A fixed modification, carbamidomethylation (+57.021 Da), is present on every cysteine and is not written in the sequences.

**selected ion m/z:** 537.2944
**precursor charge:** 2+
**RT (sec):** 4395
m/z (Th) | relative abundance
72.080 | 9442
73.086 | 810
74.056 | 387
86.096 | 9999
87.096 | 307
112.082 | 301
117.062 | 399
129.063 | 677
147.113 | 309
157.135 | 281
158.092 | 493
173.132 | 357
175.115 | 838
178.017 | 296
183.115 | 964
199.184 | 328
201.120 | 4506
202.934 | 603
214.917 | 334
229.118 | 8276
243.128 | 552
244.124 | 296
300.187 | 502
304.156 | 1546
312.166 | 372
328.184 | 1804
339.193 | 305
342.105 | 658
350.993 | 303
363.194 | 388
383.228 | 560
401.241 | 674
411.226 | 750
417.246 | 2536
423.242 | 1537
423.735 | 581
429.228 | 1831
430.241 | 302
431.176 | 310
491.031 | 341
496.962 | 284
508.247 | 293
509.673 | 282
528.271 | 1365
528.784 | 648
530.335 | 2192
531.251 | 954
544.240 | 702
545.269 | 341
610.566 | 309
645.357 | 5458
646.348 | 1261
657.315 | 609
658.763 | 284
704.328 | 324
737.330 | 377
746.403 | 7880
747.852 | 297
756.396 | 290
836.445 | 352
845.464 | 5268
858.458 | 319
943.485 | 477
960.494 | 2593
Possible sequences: {"LDVTDILER": "99%"}
Formula: C46H80N12O17; Calculated monoisotopic mass: 1072.5764 Da; Precursor error: -2.0 ppm; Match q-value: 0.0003; Source protein: Small ribosomal subunit protein uS4 (rpsD, I3R8A8); Residues: 97-105; Organism: Haloferax mediterranei; Neutral mass: 1072.574 Da; Residues whose order the peaks leave open: E8-R9
Peak annotations: V immonium = 72.080; L/I immonium = 86.096; y(1)-NH3 = 158.092; a(2) = 201.120; b(2) = 229.118; a(3) = 300.187; y(2) = 304.156; b(3) = 328.184; a(4) = 401.241; b(4)-H2O = 411.226; y(3) = 417.246; y(7)²⁺ = 423.242; b(4) = 429.228; int. DVTD = 431.176; precursor-NH3²⁺ = 528.784; y(4) = 530.335; y(5) = 645.357; y(6) = 746.403; y(7) = 845.464; y(8)-NH3 = 943.485; y(8) = 960.494

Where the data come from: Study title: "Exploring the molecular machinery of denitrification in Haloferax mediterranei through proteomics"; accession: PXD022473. This sample is of Haloferax mediterranei ATCC 33500 origin. Sample details: strain: R-4 (ATCC 33500); material: membrane fraction (detergent micelles); genotype: wild type; treatment: anaerobic with 50 mM nitrate (denitrifying); time: 6 days anaerobic incubation; medium: 20% salt water with 0.5% yeast extract; extract: Triton X-100 solubilised membrane proteins; method: reversed-phase peptide LC, positive ESI QTOF, Auto MS/MS. The digest was prepared with trypsin. Fragmentation: CID.